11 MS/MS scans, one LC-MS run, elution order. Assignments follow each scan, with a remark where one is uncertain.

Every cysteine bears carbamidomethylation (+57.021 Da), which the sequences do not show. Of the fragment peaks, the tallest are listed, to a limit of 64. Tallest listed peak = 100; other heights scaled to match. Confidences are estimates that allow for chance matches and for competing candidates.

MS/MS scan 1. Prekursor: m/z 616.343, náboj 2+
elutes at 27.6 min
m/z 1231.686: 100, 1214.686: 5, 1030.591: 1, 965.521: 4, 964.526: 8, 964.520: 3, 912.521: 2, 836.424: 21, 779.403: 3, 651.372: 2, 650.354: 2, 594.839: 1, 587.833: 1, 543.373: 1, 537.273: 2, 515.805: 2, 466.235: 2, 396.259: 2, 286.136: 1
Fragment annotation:
  466.235 y3
  537.273 y4
  650.354 y5
  779.403 y6
  836.424 y7
  964.520 y8
  587.833 y10^2
  396.259 b4
  965.521 y8 isotope
Plausible peptides:
#1 GPIKGELAQYR - 99%
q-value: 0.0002

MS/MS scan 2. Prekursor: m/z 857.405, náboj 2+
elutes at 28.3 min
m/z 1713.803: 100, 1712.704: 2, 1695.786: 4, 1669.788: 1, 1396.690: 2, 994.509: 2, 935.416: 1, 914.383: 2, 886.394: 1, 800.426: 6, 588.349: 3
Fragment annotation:
  588.349 y5
  800.426 y7
  994.509 y9
  1396.690 y13
  914.383 b9
  886.394 a9
  1713.803 p
Plausible peptides:
#1 TSESVSEGHPDKVADR - 90%
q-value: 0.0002

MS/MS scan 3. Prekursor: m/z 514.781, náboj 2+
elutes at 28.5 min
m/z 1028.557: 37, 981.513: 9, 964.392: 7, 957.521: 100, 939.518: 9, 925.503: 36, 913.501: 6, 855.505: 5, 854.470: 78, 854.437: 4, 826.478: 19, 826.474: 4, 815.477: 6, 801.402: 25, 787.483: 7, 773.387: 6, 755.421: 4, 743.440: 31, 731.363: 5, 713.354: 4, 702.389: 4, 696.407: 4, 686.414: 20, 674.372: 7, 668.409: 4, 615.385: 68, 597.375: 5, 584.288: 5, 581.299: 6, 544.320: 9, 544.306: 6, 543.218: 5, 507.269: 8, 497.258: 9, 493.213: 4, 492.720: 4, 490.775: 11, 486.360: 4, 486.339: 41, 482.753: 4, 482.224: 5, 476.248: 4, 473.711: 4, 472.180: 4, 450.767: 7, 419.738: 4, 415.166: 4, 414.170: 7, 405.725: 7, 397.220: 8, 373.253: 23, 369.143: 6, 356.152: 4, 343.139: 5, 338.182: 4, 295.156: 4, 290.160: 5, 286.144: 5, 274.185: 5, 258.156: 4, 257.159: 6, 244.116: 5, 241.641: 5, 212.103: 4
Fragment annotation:
  274.185 y2
  373.253 y3
  486.339 y4
  615.385 y5
  686.414 y6
  743.440 y7
  826.478 y8
  957.521 y9
  343.139 b4
  414.170 b5
  543.218 b6
  854.437 b9
  257.159 y2-NH3
  597.375 y5-H2O
  668.409 y6-H2O
  939.518 y9-H2O
  212.103 internal-T(-h2o)GA
Plausible peptides:
#1 AMT(-h2o)GAEIVVR - 85%
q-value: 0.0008

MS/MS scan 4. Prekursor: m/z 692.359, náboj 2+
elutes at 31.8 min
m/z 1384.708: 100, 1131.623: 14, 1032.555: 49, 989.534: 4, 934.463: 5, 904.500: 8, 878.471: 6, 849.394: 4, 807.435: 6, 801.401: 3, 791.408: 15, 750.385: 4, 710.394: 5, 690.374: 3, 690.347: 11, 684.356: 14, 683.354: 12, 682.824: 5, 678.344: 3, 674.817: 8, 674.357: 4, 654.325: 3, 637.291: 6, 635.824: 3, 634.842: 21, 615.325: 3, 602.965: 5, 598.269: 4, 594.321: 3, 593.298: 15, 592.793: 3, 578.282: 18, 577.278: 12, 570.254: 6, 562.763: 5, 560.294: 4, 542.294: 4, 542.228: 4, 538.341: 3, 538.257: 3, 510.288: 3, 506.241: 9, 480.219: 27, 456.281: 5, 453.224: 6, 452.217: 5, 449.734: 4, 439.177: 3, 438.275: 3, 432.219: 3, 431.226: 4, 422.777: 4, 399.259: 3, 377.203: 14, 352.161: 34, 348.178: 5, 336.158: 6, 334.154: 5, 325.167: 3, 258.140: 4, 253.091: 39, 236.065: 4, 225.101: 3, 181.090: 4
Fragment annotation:
  377.203 y3
  506.241 y4
  577.278 y5
  690.374 y6
  791.408 y7
  904.500 y8
  1032.555 y9
  1131.623 y10
  634.842 y11^2
  253.091 b2
  352.161 b3
  480.219 b4
  593.298 b5
  807.435 b7
  878.471 b8
  258.140 y2-H2O
  334.154 b3-H2O
  431.226 b8-NH3^2
  225.101 a2
  683.354 p-H2O^2
  399.259 internal-ITIA
  456.281 internal-QITI
Plausible peptides:
#1 DHVQITIAETEK - 99%
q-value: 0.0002

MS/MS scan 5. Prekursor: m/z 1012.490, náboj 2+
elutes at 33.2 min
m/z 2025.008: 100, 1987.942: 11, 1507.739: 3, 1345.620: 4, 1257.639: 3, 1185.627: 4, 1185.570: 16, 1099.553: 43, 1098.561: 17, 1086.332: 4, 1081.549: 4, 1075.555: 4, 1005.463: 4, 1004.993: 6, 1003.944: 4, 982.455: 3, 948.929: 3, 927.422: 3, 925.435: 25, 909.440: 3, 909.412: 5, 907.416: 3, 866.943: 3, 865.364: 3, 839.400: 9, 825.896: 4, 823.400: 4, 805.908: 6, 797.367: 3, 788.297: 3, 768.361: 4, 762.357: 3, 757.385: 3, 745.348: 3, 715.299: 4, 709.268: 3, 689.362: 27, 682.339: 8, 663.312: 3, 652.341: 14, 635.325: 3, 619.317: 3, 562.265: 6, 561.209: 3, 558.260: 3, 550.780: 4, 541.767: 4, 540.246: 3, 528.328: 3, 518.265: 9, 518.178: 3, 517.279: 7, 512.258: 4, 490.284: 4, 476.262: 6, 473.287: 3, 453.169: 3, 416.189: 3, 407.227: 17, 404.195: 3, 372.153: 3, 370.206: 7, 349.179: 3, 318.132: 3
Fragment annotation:
  407.227 y3
  689.362 y6
  1098.561 y10
  1185.570 y11
  518.265 b4
  768.361 b6
  839.400 b7
  1081.549 y10-NH3
  745.348 y14-NH3^2
  663.312 b5-H2O
  909.412 b8-NH3
  1005.463 b9-H2O
Plausible peptides:
#1 LQ(deam)QFYSASPPNTPANPYK - 25%
#2 LQQ(deam)FYSASPPNTPANPYK - 25%
#3 LQQFYSASPPN(deam)TPANPYK - 10%
These differ only in where the modification sits.

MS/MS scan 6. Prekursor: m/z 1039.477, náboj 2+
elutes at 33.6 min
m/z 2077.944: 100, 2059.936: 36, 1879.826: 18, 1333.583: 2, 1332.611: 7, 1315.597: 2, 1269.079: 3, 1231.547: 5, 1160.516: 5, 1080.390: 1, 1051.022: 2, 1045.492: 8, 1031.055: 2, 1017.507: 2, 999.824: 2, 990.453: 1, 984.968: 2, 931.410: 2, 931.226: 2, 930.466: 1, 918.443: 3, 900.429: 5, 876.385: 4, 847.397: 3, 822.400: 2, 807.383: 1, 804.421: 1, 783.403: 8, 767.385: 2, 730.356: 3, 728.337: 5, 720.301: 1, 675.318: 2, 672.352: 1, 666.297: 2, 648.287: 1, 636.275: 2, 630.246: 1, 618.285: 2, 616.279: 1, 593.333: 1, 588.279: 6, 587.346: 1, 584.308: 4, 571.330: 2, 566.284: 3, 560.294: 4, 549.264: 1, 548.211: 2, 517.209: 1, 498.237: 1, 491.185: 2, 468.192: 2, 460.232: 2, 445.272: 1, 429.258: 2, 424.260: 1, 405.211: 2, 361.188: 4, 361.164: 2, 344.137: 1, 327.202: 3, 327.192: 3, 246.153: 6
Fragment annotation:
  246.153 y2
  361.188 y3
  571.330 y5
  783.403 y7
  930.466 y8
  1045.492 y9
  1160.516 y10
  1231.547 y11
  616.279 y11^2
  1332.611 y12
  876.385 y16^2
  1879.826 y17
  327.202 b3
  588.279 b5
  675.318 b6
  847.397 b8
  918.443 b9
  1315.597 y12-NH3
  931.410 y17-H2O^2
  728.337 b7-H2O
  900.429 b9-H2O
  2077.944 p
Plausible peptides:
#1 VVQTCSATADDFET(-h2o)PIDAR - 60%
#2 VVQTCSATADDFE(-h2o)TPIDAR - 25%
These differ only in where the modification sits.

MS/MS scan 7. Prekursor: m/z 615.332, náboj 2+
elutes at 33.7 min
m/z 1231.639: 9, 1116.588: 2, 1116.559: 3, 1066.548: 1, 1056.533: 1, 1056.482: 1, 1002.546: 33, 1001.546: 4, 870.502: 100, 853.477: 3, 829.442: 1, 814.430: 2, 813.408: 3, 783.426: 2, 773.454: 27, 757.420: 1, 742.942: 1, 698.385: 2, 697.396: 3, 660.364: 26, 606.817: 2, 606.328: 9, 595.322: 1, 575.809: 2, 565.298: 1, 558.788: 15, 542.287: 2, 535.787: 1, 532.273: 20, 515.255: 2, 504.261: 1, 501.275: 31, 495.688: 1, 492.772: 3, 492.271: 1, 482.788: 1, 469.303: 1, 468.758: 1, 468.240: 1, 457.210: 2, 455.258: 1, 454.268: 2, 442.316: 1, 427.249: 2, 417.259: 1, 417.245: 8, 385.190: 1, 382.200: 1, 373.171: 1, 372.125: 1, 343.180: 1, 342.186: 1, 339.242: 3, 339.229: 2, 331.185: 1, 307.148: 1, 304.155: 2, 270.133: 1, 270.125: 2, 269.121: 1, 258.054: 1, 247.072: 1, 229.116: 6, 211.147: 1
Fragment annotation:
  417.245 y3
  532.273 y4
  660.364 y5
  773.454 y6
  870.502 y7
  1001.546 y8
  501.275 y8^2
  1116.559 y9
  558.788 y9^2
  229.116 b2
  457.210 b4
  698.385 b6
  813.408 b7
  515.255 y4-NH3
  853.477 y7-NH3
  427.249 y7-NH3^2
  492.271 y8-H2O^2
  492.772 y8-NH3^2
  606.328 p-H2O^2
  606.817 p-NH3^2
  247.072 internal-DM
  342.186 internal-MPL
  454.268 internal-PLKD
Plausible peptides:
#1 LDMPLKDIER - 99%
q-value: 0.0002

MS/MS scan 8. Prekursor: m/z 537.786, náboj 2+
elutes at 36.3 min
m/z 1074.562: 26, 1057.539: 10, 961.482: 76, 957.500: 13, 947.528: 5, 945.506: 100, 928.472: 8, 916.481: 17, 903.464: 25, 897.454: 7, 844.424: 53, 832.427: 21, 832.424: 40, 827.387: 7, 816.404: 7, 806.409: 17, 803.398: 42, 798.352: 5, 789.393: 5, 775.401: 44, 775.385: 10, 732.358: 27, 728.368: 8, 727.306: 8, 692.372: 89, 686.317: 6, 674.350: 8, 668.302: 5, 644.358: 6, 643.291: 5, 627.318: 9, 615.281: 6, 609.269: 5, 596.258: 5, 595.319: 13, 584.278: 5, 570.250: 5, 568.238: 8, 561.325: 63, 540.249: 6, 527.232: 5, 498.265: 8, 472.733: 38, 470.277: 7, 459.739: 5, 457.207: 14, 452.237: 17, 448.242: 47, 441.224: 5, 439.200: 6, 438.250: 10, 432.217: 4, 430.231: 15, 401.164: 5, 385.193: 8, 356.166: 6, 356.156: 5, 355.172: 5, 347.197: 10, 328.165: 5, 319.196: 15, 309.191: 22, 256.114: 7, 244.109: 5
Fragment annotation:
  319.196 y3
  448.242 y4
  561.325 y5
  692.372 y6
  775.401 y7
  961.482 y8
  928.472 b8
  430.231 y4-H2O
  674.350 y6-H2O
  472.733 y8-NH3^2
  1074.562 p
  401.164 internal-WT(-h2o)M
Plausible peptides:
#1 LWT(-h2o)MIETAK - 90%
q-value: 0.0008

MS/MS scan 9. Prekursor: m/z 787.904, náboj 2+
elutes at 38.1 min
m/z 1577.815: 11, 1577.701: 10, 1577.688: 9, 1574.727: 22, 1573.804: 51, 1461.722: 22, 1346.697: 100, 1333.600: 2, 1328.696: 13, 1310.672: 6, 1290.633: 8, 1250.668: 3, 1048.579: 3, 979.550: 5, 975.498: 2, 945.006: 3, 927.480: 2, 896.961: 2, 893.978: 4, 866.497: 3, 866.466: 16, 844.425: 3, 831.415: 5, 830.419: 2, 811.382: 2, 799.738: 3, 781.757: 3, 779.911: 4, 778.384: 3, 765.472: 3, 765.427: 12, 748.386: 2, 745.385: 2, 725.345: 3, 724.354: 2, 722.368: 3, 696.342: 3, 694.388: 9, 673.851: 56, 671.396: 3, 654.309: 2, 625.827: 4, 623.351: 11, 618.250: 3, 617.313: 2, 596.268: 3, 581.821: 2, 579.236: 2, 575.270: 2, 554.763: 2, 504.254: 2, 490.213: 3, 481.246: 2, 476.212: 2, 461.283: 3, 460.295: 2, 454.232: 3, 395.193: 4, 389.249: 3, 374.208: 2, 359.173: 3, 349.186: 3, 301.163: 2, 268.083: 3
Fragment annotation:
  389.249 y3
  460.295 y4
  623.351 y5
  694.388 y6
  765.427 y7
  866.466 y8
  979.550 y9
  1048.579 y10
  581.821 y11^2
  1346.697 y13
  673.851 y13^2
  1461.722 y14
  596.268 b6
  748.386 y7-NH3
  374.208 y7-H2O^2
  1328.696 y13-H2O
  722.368 y14-H2O^2
  395.193 b4-H2O
  579.236 b6-NH3
Plausible peptides:
#1 IDPSNS(-h2o)LTAAYALTR - 70%
#2 IDPS(-h2o)NSLTAAYALTR - 15%
These differ only in where the modification sits.

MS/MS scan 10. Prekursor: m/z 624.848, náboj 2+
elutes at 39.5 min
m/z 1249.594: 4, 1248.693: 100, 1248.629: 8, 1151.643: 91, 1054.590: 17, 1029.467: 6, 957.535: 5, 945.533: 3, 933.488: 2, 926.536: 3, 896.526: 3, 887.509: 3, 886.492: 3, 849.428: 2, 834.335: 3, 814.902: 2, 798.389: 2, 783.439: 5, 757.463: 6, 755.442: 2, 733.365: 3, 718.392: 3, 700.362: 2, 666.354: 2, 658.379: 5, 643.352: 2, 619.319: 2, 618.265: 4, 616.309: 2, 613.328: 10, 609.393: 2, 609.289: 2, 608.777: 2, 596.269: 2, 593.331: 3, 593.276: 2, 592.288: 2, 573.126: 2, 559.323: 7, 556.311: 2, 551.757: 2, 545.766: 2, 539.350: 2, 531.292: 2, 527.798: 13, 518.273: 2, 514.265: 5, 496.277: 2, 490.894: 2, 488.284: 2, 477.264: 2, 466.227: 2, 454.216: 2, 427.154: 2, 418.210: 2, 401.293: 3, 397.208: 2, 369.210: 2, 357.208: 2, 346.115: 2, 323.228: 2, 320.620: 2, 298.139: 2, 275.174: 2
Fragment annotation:
  488.284 y4
  559.323 y5
  658.379 y6
  757.463 y7
  886.492 y8
  957.535 y9
  1054.590 y10
  527.798 y10^2
  1151.643 y11
  945.533 b10
  1248.693 p
  298.139 internal-PAE
  397.208 internal-PAEV
  496.277 internal-PAEVV
  593.331 internal-PPAEVV
Plausible peptides:
#1 PPPAEVVAALER - 99%
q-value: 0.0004

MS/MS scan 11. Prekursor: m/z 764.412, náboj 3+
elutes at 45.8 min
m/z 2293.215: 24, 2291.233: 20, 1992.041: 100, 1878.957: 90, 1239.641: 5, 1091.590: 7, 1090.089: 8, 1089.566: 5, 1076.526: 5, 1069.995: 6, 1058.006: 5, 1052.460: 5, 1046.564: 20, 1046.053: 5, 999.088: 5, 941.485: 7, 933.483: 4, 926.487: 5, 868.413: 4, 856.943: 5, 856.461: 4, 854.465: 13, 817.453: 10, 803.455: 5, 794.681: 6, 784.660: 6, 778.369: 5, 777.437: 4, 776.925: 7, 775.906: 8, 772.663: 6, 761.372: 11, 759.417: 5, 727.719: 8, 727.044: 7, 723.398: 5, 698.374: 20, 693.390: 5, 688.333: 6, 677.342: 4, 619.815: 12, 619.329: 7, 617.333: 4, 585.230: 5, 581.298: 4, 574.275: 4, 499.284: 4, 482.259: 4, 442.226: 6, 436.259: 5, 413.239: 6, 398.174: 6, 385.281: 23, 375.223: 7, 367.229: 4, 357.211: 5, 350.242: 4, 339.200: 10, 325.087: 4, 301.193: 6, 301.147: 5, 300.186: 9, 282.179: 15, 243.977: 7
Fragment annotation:
  375.223 y3
  817.453 y7
  619.329 y10^2
  775.906 y13^2
  1878.957 y17
  1992.041 y18
  1046.053 y19^2
  1089.566 y20^2
  300.186 b3
  357.211 y3-H2O
  574.275 y5-NH3
  282.179 b3-H2O
  723.398 b8-H2O
  413.239 internal-VVVD
Plausible peptides:
#1 LSVIGN(deam)GVVVDPWHLLSEIDK - 85%
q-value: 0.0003

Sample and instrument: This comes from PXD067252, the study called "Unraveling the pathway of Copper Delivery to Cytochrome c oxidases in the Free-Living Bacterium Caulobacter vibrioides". Sample: Caulobacter vibrioides NA1000. Experimental condition: strain: NA1000; material: whole cells. Digestion of the proteins employed trypsin. The spectra were recorded on timsTOF Pro.